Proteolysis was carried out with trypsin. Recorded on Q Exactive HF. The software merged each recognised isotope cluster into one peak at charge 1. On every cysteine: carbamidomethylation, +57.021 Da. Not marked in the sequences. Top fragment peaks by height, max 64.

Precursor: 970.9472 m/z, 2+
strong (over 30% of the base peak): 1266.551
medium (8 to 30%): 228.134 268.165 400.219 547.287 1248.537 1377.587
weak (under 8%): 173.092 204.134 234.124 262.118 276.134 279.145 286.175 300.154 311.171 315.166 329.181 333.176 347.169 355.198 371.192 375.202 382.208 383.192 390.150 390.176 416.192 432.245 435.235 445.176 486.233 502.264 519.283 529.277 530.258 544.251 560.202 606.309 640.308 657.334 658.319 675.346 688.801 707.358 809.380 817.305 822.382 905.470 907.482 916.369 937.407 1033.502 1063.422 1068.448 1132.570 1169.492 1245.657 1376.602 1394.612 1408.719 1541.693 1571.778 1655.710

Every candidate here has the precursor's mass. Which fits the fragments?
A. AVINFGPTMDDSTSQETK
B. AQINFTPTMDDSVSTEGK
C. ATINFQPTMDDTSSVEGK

Answer: C (ATINFQPTMDDTSSVEGK). Matched b and y ions stand at 1 for A, 9 for B and 19 for C.

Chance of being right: 99%
Fragment annotation: b2 173.092; y2 204.134; IN internal 228.134; NF-CO internal 234.124; NF internal 262.118; b3-H2O 268.165; FQ internal 276.134; b3 286.175; TIN-H2O internal 311.171; y3-H2O 315.166; TIN internal 329.181; y3 333.176; INF internal 375.202; b4-H2O 382.208; b4-NH3 383.192; NFQ internal 390.176; b4 400.219; y4 432.245; PTMD internal 445.176; y5 519.283; b5-H2O 529.277; b5-NH3 530.258; b5 547.287; PTMDD internal 560.202; y6 606.309; b6-H2O 657.334; b6-NH3 658.319; b6 675.346; y13-H2O++ 688.801; y7 707.358; y8 822.382; y9 937.407; y10 1068.448; y11 1169.492; y12-H2O 1248.537; y12 1266.551; y13-H2O 1376.602; y13-NH3 1377.587; y13 1394.612; y14 1541.693; y15 1655.710